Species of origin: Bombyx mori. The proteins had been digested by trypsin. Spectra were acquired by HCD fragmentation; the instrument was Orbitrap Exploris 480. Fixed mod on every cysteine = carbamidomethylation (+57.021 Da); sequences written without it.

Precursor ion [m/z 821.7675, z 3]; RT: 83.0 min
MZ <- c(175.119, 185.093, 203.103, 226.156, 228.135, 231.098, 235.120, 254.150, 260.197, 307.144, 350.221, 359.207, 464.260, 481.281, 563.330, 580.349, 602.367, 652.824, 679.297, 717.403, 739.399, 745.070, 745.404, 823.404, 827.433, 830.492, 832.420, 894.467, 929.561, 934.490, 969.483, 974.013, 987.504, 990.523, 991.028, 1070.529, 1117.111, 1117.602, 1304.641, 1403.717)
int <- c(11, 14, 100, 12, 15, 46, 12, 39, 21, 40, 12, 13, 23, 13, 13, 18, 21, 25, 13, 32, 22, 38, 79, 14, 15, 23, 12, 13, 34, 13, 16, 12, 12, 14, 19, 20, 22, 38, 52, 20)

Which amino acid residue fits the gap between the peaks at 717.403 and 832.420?
For a gap of 115.017, the match is aspartate (D), with residue mass 115.027.

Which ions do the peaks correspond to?
- a2, 203.10
- internal-LN, 228.14
- b2, 231.10
- internal-PH, 235.12
- internal-PGV, 254.15
- y2, 260.20
- internal-VHI, 350.22
- y6²⁺, 359.21
- internal-LNVH, 464.26
- internal-PGVLN, 481.28
- internal-PGVLNV, 580.35
- y5, 602.37
- y11²⁺, 652.82
- y6, 717.40
- b14-NH3²⁺, 739.40
- y20³⁺, 745.07
- y20³⁺ M+1, 745.40
- y14²⁺, 827.43
- y7, 832.42
- y8, 969.48
- y17²⁺, 990.52
- y17²⁺ M+1, 991.03
- y9, 1070.53
- y20²⁺, 1117.11
- y11, 1304.64
- y12, 1403.72

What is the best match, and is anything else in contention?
{"TEPGVLNVHIVPHTHDDVGWLK": "very strong"}